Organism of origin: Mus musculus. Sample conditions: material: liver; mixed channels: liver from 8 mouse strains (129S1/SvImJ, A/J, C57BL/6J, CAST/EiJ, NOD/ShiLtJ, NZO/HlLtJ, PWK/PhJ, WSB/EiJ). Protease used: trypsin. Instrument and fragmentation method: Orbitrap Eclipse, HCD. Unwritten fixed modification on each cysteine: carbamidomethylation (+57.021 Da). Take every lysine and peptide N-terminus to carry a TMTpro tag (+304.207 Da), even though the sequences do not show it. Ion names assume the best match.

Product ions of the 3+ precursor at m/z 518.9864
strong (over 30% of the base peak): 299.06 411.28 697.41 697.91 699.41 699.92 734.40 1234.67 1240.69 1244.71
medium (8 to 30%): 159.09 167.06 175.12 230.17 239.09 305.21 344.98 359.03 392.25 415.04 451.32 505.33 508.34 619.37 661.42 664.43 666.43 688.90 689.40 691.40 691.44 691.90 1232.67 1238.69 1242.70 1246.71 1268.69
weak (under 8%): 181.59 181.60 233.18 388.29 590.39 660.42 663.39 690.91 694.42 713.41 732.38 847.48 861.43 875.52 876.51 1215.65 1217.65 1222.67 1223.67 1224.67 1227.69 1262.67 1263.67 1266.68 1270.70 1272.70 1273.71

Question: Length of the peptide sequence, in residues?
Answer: Residues: 8.

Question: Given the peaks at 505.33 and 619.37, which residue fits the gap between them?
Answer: Gap of 114.04 observed, consistent with residue mass 114.04 for asparagine (N).

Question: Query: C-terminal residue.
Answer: That is arginine (R).

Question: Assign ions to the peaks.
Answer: 175.12 = y1, 411.28 = y4^2, 392.25 = b1, 505.33 = b2, 619.37 = b3, 734.40 = b4, 847.48 = b5, 590.39 = y2-NH3, 691.44 = y3-NH3, 305.21 = cleaved tag

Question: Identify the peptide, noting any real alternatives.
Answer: SLNDITKR (0.99)

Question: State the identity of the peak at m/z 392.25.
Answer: It is b1 at m/z 392.25: the first residue (S), charge 1+.

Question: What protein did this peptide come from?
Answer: ATP synthase peripheral stalk subunit OSCP, mitochondrial (Atp5po, Q9DB20), residues 91 to 98.

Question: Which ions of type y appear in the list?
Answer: y1 and y4.

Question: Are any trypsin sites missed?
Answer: The number of missed sites is 1: after K7.